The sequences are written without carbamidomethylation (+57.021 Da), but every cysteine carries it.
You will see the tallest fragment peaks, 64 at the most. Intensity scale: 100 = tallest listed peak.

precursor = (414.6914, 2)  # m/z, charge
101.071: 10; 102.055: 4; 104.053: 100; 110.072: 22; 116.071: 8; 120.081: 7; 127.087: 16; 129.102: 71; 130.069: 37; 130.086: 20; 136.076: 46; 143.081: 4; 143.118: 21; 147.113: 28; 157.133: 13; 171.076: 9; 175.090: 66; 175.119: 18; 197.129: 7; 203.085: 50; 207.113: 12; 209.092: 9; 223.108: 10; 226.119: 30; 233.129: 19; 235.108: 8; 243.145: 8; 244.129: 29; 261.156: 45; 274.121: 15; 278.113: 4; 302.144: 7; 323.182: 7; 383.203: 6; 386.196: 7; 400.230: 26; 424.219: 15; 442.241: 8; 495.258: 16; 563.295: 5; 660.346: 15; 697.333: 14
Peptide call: MAMAYNK
Match confidence: near certain, 99%
Modifications: none
Formula: C35H57N9O10S2
Precursor error: +1.5 ppm
Matched intensity: 63%
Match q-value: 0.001
Source protein: S100 calcium binding protein A7 like 2 (S100a7l2, D3Z9U8)
Organism: Rattus norvegicus
Observed mass: 827.368 Da
Residues whose order the peaks leave open: none
Annotation: y1 at 147.113, y2 at 261.156, y3 at 424.219, y4 at 495.258, y6 at 697.333, b2 at 203.085, y1-18 at 129.102, y1-17 at 130.086, y2-18 at 243.145, y2-17 at 244.129, a2 at 175.090, int(AY-28) at 207.113, int(AY) at 235.108, int(AMA) at 274.121, int(YN) at 278.113, immonium M at 104.053, immonium Y at 136.076

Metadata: The material is from Rattus norvegicus. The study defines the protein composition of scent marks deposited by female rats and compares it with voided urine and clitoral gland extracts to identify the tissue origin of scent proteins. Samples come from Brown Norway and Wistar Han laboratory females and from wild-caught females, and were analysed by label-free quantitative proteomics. The sample: method: nanoLC-MS/MS, data-dependent acquisition, label-free. Protein digestion was performed with trypsin.